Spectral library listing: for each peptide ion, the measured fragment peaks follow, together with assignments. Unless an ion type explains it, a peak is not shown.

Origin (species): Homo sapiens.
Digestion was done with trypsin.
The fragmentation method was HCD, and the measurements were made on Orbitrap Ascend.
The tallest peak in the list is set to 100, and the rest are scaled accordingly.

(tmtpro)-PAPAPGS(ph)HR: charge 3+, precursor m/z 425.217
* 141.1020=8 int AP-28
* 158.0921=1 y1-17
* 169.0969=3 int AP
* 175.1186=13 y1
* 191.1030=3 y3-98^2+
* 268.1400=21 y5-98^2+
* 305.2136=16 whole tag
* 312.1774=6 y2
* 317.1282=9 y5^2+
* 352.1848=1 y7-98^2+
* 374.2713=1 a1
* 381.1987=4 y3-98
* 438.2201=15 y4-98
* 445.3087=14 a2
* 473.3035=100 b2
* 535.2726=59 y5-98
* 536.1999=1 y4
* 570.3575=1 b3
* 606.3100=9 y6-98
* 613.3990=5 a4
* 633.2495=8 y5
* 641.3936=8 b4
* 703.3621=5 y7-98
* 704.2855=1 y6
Chance of being right: 99%

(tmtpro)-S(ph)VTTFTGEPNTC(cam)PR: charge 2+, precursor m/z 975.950
* 175.1189=1 y1
* 255.1449=3 y2-17
* 272.1709=3 y2
* 305.2138=2 whole tag
* 415.1755=1 y3-17
* 432.2014=1 y3
* 473.1810=1 int PNTC(cam)
* 473.3039=4 b2-98
* 533.2488=1 y4
* 574.3507=2 b3-98
* 675.3978=1 b4-98
* 727.3183=3 y6-17
* 744.3442=20 y6
* 822.4676=2 b5-98
* 873.3856=1 y7
* 923.5139=1 b6-98
* 926.9606=100 prec-98^2+
* 930.4077=4 y8
* 966.9441=2 prec-18^2+
* 1031.4551=5 y9
* 1109.5776=7 b8-98
* 1178.5226=5 y10
* 1207.5543=1 b8
* 1279.5704=4 y11
* 1380.6194=7 y12
* 1479.6876=5 y13
Chance of being right: 99%